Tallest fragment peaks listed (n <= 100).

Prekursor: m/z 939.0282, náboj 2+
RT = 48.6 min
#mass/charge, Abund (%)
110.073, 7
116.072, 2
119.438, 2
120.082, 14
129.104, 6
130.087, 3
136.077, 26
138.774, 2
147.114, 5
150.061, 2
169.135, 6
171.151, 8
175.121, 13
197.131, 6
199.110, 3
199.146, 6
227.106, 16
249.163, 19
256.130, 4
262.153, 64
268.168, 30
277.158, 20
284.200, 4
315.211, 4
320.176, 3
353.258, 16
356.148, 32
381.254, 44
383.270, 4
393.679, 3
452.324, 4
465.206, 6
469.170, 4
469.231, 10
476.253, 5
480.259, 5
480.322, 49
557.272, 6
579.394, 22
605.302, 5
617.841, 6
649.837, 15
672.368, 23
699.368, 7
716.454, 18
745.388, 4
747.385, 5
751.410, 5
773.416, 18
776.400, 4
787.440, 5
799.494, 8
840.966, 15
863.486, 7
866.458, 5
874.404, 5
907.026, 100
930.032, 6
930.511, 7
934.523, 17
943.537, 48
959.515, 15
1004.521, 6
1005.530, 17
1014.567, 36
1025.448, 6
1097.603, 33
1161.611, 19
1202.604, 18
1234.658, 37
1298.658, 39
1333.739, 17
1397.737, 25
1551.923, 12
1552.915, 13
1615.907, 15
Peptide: PVALVVHM(+15.99)APASVLVDSR - 0.99
Mods: oxidation on M8
Chemical formula: C83H141N23O24S
Theoretical neutral mass: 1876.0241 Da
Mass error: +9.5 ppm
Cleavages seen: 11 of 17
Stretches of unproven order: P1-V2, P10-L14, V15-D16
Interpreted peaks:
110.073  immonium H
169.135  a2
171.151  int. VV-CO
175.121  y1
197.131  b2
199.146  int. VV
256.130  int. PAS
262.153  y2
268.168  b3
284.200  int. VAL
353.258  a4
381.254  b4
383.270  int. VALV
476.253  y4
480.322  b5
579.394  b6
617.841  y12-CH4SO²⁺
649.837  y12²⁺
699.368  y13²⁺
716.454  b7
799.494  b8-CH4SO
840.966  y16²⁺
863.486  b8
907.026  parent-CH4SO²⁺
930.032  parent-H2O²⁺
930.511  parent-NH3²⁺
934.523  b9
943.537  y9
1014.567  y10
1097.603  y11-CH4SO
1161.611  y11
1298.658  y12
1333.739  y13-CH4SO
1397.737  y13
1615.907  b16

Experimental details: Species sampled: Homo sapiens. The fragmentation method was HCD.